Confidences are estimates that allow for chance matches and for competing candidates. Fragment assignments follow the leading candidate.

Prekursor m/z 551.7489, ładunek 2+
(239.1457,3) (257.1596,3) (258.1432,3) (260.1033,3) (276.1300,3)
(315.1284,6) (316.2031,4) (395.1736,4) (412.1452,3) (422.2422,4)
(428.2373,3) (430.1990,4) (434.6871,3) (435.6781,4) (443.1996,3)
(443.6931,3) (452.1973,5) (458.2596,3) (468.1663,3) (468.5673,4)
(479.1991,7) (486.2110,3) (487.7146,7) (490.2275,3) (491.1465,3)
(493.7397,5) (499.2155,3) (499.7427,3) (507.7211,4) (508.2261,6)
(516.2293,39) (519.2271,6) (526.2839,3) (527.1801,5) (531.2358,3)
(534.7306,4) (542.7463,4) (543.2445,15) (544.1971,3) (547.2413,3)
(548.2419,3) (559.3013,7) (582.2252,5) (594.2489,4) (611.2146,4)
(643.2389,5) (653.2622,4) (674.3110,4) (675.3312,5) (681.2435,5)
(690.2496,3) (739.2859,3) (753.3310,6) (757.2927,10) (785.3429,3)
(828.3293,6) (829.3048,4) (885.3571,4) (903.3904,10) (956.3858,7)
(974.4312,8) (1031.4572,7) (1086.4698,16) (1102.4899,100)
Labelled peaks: 257.1596 y2-H2O | 258.1432 y2-NH3 | 315.1284 b4 | 412.1452 b5-NH3 | 422.2422 y3 | 443.1996 y7-H2O 2+ | 443.6931 y7-NH3 2+ | 452.1973 y7 2+ | 479.1991 y8-NH3 2+ | 487.7146 y8 2+ | 507.7211 y9-NH3 2+ | 516.2293 y9 2+ | 527.1801 b6-NH3 | 542.7463 parent-H2O 2+ | 543.2445 parent-NH3 2+ | 544.1971 b6 | 559.3013 y4 | 828.3293 b8 | 903.3904 y7 | 956.3858 b9 | 974.4312 y8 | 1031.4572 y9 | 1102.4899 parent
Candidate: AGADNDHFQK
Confidence: 0.99
Next best: none found
PTMs: none
Precursor error: -0.6 ppm
Intensity explained: 60%
Bonds covered: 8 of 9
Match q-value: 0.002
Protein match: Octaprenyl diphosphate synthase (CCNA_02198, A0A0H3C986)
Location: 71-80
Precursor neutral mass: 1101.483 Da

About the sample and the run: The material is from Caulobacter vibrioides NA1000. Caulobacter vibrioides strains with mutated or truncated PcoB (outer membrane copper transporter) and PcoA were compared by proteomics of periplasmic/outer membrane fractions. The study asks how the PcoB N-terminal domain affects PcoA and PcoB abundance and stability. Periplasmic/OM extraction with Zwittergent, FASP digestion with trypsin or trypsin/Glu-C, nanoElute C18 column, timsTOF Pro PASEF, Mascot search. Conditions of this sample: strain: NA1000; medium: PYE. Proteins were cut into peptides with trypsin. Run on timsTOF Pro.